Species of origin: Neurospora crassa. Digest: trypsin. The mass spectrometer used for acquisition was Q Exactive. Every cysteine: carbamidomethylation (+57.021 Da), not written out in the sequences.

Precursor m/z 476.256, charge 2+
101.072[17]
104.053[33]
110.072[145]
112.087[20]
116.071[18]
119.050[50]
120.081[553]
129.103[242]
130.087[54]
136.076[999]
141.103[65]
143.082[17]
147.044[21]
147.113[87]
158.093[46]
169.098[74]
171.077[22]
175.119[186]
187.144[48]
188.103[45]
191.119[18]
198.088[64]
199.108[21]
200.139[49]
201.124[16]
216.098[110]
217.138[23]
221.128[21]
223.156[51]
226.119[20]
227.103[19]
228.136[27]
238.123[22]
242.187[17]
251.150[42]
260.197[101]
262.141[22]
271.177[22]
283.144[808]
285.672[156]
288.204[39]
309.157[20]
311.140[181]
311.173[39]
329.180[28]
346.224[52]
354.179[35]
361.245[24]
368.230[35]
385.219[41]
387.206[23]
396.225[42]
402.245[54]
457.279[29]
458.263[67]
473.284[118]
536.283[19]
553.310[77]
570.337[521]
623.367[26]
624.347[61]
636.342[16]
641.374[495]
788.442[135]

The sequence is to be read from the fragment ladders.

The precursor sits at m/z 476.256 with charge 2+, so the neutral mass is 950.497 Da.

y-ion series, C-terminus onward, starting at 19.018 (water plus a proton):
y1 175.119: +156.101 = R
y2 288.204: +113.085 = L/I
y3 402.245: +114.041 = N
y4 473.284: +71.039 = A
y5 570.337: +97.053 = P
y6 641.374: +71.037 = A
y7 788.442: +147.068 = F
Mass difference, last y ion to MH+: 163.06 = Y

So the match is YFAPANLR, and its mass works out to 950.497 Da. The mass differences alone cannot distinguish L from I.

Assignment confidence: almost certain, 99%
Fragment assignments:
136.076 imm Y
283.144 a2
120.081 imm F
570.337 y5
641.374 y6
175.119 y1
311.140 b2
285.672 y5²⁺
788.442 y7
473.284 y4
553.310 y5-NH3
169.098 internal-AP
141.103 internal-AP-CO
624.347 y6-NH3
402.245 y3
200.139 internal-NL-CO
158.093 y1-NH3
396.225 internal-PANL
385.219 y3-NH3
288.204 y2
354.179 a3
228.136 internal-NL
387.206 internal-FAPA
271.177 y2-NH3
112.087 imm R-NH3